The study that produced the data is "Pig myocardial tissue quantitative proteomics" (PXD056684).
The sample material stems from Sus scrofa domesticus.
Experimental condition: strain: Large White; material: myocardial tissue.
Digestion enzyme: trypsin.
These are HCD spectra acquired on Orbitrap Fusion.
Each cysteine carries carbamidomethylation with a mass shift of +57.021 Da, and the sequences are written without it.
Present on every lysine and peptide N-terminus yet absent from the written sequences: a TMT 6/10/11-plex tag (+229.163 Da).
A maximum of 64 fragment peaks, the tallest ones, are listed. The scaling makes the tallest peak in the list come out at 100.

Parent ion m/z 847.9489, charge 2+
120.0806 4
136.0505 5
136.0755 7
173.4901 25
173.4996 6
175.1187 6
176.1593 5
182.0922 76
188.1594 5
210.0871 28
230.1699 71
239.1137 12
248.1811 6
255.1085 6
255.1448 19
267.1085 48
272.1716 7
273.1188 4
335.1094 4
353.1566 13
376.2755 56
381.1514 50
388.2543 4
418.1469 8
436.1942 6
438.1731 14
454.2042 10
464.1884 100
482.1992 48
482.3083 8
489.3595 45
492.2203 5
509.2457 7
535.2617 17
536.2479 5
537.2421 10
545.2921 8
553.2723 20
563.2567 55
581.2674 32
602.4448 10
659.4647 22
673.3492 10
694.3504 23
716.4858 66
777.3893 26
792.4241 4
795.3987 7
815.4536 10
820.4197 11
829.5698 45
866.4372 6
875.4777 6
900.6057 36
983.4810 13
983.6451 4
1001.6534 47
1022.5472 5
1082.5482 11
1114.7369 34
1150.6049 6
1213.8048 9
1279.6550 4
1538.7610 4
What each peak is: 120.08 [F immonium]; 136.08 [Y immonium]; 175.12 [y1]; 230.17 [intact tag]; 255.14 [y2-NH3]; 272.17 [y2]; 388.25 [a1]; 482.31 [y4]; 545.29 [b2]; 673.35 [b3]; 792.42 [a4]; 820.42 [b4]; 875.48 [y7]; 983.48 [b5]; 1022.55 [y8]; 1082.55 [b6]; 1150.60 [y9]; 1279.66 [y10]
Putative peptide: WEQFYVMPLPR
P(correct): 90%
Other candidates: none found
Mods: only the fixed ones; Chemical formula: C79[13C]4H120N17[15N]O18S; Share of listed intensity explained: 16%; Bonds covered: 9 of 10; Observed mass: 1693.883 Da